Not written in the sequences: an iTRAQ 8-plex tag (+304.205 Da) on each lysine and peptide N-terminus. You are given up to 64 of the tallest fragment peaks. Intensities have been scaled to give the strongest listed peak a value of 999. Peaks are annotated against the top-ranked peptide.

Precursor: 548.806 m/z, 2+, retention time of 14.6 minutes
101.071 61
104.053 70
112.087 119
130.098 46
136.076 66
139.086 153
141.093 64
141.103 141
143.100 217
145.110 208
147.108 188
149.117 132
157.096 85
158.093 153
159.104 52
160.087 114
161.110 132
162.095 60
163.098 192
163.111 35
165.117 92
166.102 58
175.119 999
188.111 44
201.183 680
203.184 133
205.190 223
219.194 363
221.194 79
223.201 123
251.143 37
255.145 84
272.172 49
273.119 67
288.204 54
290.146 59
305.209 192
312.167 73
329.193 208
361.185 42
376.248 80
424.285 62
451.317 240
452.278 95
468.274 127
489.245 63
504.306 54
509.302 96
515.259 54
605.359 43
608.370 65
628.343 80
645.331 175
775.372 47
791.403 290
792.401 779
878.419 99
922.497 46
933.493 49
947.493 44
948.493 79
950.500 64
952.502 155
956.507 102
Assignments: y1+ +R (175.119); y2+ +D (290.146); y3+ +A (361.185); y4+ +Q (489.245); y6+ +GV (645.331); b1+ +F (452.278); b2+ +G (509.302); b3+ +V (608.370); b6+ +QAD (922.497); y1-NH3+ (158.093); y2-NH3+ (273.119); a1+ (424.285); immonium Q (101.071); immonium R-NH3 (112.087)
Top hit: FGVQADR, 99%
PTMs: only the fixed ones; Elemental formula: C41[13C]7H77N14[15N]O14; Theoretical neutral mass: 1095.5980 Da; Matched intensity: 24%; Bonds covered: 6 of 6; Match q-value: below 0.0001; Source protein: Cortactin (A0A3Q1FUY5); Position in protein: 125-131; Measured neutral mass: 1095.597 Da; Stretches of unproven order: none

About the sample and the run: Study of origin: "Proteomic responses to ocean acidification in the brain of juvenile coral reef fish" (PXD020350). Sample origin: Acanthochromis polyacanthus. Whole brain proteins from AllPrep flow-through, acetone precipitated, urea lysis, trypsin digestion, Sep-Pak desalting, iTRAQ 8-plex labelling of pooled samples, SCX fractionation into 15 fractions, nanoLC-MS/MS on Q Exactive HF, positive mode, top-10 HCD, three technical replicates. The sample: material: whole brain; time: juvenile, 5 weeks old; extract: protein, tryptic peptides, SCX fractionated; mixed channels: control and elevated CO2 (short-term, long-term, inter-generational) for sensitive and tolerant parental phenotypes. Proteolysis was carried out with trypsin. Instrument: Q Exactive HF.